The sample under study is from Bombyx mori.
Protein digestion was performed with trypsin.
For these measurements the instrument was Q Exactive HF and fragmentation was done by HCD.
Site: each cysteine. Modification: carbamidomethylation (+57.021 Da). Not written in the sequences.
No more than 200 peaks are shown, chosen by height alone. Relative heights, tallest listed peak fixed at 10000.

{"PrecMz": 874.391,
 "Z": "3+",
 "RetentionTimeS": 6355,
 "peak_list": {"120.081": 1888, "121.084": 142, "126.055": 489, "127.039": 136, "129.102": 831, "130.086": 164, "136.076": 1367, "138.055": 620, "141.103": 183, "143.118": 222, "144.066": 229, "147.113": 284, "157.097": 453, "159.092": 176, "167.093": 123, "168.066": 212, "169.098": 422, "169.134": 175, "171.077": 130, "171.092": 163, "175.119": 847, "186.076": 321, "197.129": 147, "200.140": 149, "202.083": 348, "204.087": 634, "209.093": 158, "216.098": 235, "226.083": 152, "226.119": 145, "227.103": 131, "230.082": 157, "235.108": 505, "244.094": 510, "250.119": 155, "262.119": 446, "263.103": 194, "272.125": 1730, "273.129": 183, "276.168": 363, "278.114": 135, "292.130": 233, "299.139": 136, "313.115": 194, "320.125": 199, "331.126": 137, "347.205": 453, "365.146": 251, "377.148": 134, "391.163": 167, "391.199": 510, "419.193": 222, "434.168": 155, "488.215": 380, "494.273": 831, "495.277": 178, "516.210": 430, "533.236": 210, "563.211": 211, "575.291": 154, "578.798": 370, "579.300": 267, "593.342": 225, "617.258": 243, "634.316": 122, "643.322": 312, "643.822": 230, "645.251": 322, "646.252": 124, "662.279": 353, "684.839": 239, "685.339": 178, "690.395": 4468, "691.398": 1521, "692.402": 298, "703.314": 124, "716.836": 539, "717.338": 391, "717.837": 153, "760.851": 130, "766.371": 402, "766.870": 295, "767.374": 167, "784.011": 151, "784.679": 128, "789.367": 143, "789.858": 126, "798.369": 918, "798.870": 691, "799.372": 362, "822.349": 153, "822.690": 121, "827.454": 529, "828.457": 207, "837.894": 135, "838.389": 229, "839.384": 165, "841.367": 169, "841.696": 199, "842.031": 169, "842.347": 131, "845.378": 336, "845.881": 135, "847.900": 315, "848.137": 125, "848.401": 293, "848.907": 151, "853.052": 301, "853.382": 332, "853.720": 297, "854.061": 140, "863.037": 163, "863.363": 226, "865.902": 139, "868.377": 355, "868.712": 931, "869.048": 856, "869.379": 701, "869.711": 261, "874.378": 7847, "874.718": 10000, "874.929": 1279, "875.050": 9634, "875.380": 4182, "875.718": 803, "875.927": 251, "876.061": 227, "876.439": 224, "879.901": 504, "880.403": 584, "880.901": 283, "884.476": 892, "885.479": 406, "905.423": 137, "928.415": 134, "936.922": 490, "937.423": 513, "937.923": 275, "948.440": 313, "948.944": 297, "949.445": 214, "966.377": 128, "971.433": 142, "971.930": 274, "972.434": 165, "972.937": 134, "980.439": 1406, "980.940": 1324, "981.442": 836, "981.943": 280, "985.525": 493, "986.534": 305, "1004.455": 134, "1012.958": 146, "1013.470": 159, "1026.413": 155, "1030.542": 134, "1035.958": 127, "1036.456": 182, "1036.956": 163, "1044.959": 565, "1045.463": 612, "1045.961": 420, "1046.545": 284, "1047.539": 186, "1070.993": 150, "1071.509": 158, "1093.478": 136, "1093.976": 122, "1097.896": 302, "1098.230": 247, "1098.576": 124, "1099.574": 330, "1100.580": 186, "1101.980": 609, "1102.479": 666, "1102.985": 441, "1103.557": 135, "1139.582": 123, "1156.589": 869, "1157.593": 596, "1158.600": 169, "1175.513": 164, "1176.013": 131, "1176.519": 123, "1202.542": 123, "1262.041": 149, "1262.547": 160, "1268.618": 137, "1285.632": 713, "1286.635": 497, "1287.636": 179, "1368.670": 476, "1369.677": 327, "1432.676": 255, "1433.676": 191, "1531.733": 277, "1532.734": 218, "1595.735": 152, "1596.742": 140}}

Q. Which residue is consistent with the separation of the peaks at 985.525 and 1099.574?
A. The separation is 114.049, consistent with asparagine (N) at residue mass 114.043.

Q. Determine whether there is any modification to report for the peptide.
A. Yes, specifically oxidation on M11.

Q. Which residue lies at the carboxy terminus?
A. Arginine, written R.

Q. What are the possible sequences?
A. VGDFNESNYYM(+15.99)EGNTGHPVFATR (0.99)

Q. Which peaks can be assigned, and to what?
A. y6 at 690.40 | imm(F) at 120.08 | b3 at 272.13 | y6 M+1 at 691.40 | y17²⁺ at 980.44 | imm(Y) at 136.08 | y17²⁺ M+1 at 980.94 | p-NH3³⁺ at 868.71 | y14²⁺ at 798.37 | y8 at 884.48 | y11 at 1156.59 | p-NH3³⁺ M+1 at 869.05 | y1 at 175.12 | y17²⁺ M+2 at 981.44 | a2 at 129.10 | y4 at 494.27 | y12 at 1285.63 | p-NH3³⁺ M+2 at 869.38 | y14²⁺ M+1 at 798.87 | y19²⁺ M+1 at 1102.48 | y18²⁺ M+1 at 1045.46 | y19²⁺ at 1101.98 | y11 M+1 at 1157.59 | y15²⁺ M+1 at 880.40 | y18²⁺ at 1044.96 | y13²⁺ at 716.84 | y7 at 827.45 | y16²⁺ M+1 at 937.42 | a4 at 391.20 | internal-NE at 244.09 | internal-DF-CO at 235.11 | y15²⁺ at 879.90 | y12 M+1 at 1286.64 | y9 at 985.53 | y16²⁺ at 936.92 | y13-CH4SO at 1368.67 | b2 at 157.10 | y3 at 347.21 | internal-FN at 262.12 | y19²⁺ M+2 at 1102.99 | b5-NH3 at 516.21 | y18²⁺ M+2 at 1045.96 | y8 M+1 at 885.48 | y14-CH4SO²⁺ at 766.37 | y13²⁺ M+1 at 717.34 | y11²⁺ at 578.80 | y2 at 276.17 | y14²⁺ M+2 at 799.37 | p-H2O³⁺ at 868.38 | b6 at 662.28 | internal-SN at 202.08 | p-CH4SO³⁺ M+1 at 853.38 | y10 at 1099.57 | y13-CH4SO M+1 at 1369.68 | b6-NH3 at 645.25 | y15-CH4SO²⁺ at 847.90 | y17-CH4SO²⁺ at 948.44 | y12²⁺ at 643.32 | y9 M+1 at 986.53 | p-CH4SO³⁺ at 853.05 | y6 M+2 at 692.40 | p-CH4SO³⁺ M+2 at 853.72 | y17-CH4SO²⁺ M+1 at 948.94 | y14-CH4SO²⁺ M+1 at 766.87 | y15-CH4SO²⁺ M+1 at 848.40 | y15²⁺ M+2 at 880.90 | y17²⁺ M+3 at 981.94 | y14-CH4SO at 1531.73 | y16²⁺ M+2 at 937.92 | y17-NH3²⁺ at 971.93 | y11²⁺ M+1 at 579.30 | p-NH3³⁺ M+3 at 869.71 | y13 at 1432.68 | internal-SNY at 365.15 | y13-CH4SO²⁺ at 684.84 | internal-NT at 216.10 | y12²⁺ M+1 at 643.82 | y5 at 593.34 | b4 at 419.19 | y14-CH4SO M+1 at 1532.73 | y17-CH4SO²⁺ M+2 at 949.45 | b5 at 533.24 | y7 M+1 at 828.46 | y22³⁺ M+1 at 841.70 | internal-GDF at 320.13 | internal-DF at 263.10 | internal-NES-H2O at 313.12 | y13 M+1 at 1433.68 | y10 M+1 at 1100.58 | b3 M+1 at 273.13 | y18-NH3²⁺ at 1036.46 | y12 M+2 at 1287.64 | y4 M+1 at 495.28 | y13-CH4SO²⁺ M+1 at 685.34 | internal-PV-CO at 169.13 | y11 M+2 at 1158.60 | y22³⁺ M+2 at 842.03 | y22³⁺ at 841.37 | internal-FNE at 391.16 | y14-CH4SO²⁺ M+2 at 767.37 | y17-NH3²⁺ M+1 at 972.43 | y20²⁺ at 1175.51 | y18-NH3²⁺ M+1 at 1036.96 | internal-GDFN at 434.17 | b9 at 1026.41 | internal-NY-CO at 250.12 | y13²⁺ M+2 at 717.84 | internal-NE-H2O at 226.08 | y14 at 1595.74 | y15-CH4SO²⁺ M+2 at 848.91 | y20³⁺ at 784.01 | internal-PV at 197.13 | y18-CH4SO²⁺ at 1012.96 | y14-H2O²⁺ at 789.37 | y17-H2O²⁺ at 971.43 | imm(F) M+1 at 121.08 | y14 M+1 at 1596.74 | p-CH4SO³⁺ M+3 at 854.06 | internal-NES at 331.13 | y19-NH3²⁺ at 1093.48 | internal-NY at 278.11 | y17-NH3²⁺ M+2 at 972.94 | internal-DFN at 377.15 | y16-NH3²⁺ at 928.42 | y20²⁺ M+1 at 1176.01 | b17²⁺ at 966.38 | y18-H2O²⁺ at 1035.96 | y14-NH3²⁺ at 789.86 | b6-NH3 M+1 at 646.25 | y20²⁺ M+2 at 1176.52 | y19-NH3²⁺ M+1 at 1093.98 | y12-H2O²⁺ at 634.32